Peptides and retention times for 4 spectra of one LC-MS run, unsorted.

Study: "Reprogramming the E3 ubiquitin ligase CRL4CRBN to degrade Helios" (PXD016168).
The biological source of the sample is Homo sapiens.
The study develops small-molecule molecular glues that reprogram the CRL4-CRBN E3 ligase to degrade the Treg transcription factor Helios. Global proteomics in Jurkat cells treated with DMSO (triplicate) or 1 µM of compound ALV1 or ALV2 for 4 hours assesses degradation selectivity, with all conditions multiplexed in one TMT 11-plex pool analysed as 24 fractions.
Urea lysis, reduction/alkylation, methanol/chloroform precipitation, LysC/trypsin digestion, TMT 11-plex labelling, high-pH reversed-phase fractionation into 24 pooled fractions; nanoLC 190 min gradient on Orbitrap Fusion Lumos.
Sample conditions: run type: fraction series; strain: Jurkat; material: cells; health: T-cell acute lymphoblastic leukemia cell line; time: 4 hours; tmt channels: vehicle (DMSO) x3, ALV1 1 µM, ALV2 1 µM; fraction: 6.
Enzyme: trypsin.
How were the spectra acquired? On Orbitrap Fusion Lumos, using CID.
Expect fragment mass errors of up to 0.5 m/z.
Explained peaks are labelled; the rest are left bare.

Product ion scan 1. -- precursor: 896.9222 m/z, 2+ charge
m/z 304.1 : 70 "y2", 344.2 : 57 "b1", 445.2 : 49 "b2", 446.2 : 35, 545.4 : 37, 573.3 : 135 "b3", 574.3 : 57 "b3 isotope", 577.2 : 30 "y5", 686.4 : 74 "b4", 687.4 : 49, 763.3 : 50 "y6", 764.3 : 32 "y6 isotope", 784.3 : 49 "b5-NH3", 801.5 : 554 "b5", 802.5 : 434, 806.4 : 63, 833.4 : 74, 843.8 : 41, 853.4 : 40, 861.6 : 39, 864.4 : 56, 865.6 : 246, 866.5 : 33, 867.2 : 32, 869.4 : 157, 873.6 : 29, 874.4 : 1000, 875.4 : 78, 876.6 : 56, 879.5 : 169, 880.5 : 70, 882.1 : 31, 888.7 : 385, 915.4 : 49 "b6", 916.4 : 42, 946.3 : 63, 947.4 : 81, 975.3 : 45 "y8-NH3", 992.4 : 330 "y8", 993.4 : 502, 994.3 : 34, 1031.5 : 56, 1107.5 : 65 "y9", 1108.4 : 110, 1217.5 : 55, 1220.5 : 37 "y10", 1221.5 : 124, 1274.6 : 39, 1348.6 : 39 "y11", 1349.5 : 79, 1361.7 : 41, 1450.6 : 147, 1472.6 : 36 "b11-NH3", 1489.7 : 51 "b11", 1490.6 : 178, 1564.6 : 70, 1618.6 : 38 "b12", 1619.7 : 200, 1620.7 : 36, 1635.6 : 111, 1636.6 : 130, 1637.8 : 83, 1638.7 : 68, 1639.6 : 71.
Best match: (+229.16)-NTQIDNS(+27.99)WGSEER
Certainty: very likely
tR = 36.5 min

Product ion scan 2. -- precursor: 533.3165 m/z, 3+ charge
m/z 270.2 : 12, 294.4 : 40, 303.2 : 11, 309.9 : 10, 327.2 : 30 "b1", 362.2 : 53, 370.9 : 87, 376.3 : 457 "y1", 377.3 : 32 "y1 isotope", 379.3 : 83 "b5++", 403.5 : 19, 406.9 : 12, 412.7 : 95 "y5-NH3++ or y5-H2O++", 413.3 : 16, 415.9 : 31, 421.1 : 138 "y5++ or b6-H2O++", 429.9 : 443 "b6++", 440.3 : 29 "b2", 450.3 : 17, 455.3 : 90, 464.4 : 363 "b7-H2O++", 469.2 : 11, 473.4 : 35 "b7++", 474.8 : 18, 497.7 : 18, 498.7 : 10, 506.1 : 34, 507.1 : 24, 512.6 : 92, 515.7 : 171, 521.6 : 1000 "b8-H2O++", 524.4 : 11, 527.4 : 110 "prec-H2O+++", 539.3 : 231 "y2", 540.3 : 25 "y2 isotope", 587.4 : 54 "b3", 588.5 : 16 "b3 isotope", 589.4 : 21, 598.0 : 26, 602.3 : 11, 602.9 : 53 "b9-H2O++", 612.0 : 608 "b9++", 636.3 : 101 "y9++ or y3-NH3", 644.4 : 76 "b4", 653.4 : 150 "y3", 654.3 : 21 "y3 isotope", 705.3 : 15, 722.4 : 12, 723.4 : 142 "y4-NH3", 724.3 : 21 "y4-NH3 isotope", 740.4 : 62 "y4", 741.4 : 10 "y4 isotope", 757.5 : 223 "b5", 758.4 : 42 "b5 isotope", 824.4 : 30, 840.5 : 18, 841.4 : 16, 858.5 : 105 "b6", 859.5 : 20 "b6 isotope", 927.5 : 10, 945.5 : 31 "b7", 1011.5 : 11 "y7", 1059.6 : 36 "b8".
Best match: (+229.16)-PIFGLTSNYK(+229.16)
Certainty: near certain
tR = 135.2 min

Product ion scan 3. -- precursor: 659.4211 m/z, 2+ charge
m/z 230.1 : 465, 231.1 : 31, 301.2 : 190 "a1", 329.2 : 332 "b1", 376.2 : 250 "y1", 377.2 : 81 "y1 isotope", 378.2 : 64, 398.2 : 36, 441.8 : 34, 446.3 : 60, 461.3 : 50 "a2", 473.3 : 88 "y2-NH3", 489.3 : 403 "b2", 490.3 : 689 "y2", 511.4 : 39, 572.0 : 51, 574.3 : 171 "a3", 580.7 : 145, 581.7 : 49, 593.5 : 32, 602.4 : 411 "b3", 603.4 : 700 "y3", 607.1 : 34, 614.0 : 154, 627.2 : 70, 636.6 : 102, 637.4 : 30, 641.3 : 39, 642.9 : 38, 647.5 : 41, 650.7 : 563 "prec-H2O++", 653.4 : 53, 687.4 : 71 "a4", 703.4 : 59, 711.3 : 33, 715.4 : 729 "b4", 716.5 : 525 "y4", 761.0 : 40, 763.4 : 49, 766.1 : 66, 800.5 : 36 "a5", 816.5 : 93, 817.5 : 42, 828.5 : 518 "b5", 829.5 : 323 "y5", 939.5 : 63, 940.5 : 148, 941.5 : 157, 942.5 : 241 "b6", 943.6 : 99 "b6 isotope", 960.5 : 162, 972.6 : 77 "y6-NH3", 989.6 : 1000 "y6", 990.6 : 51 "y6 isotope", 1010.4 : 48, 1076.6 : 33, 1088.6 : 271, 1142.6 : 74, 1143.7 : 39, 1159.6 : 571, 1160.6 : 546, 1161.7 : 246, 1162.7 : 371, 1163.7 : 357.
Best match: (+229.16)-VC(+57.02)LLINK(+229.16)
Certainty: very likely
tR = 116.2 min

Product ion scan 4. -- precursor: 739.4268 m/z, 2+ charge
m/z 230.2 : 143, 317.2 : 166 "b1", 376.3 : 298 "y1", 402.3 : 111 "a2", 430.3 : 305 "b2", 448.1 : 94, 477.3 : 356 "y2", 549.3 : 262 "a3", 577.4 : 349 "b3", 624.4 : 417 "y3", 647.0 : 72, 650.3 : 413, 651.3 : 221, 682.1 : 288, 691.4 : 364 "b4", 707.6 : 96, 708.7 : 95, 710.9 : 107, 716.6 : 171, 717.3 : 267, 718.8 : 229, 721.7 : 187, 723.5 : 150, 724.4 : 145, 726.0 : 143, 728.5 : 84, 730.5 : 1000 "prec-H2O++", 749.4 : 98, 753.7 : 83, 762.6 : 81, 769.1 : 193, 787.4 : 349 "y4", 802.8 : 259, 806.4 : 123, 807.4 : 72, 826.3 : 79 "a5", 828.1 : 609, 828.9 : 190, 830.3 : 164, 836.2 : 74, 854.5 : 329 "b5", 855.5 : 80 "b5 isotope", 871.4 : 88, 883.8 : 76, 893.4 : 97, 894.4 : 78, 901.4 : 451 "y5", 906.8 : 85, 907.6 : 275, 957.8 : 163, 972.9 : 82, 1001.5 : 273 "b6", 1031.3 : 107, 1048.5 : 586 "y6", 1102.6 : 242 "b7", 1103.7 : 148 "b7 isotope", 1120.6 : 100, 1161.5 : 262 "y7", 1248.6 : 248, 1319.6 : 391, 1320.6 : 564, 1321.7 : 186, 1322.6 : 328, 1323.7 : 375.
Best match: (+229.16)-SLFNYFTK(+229.16)
Certainty: near certain
tR = 163.5 min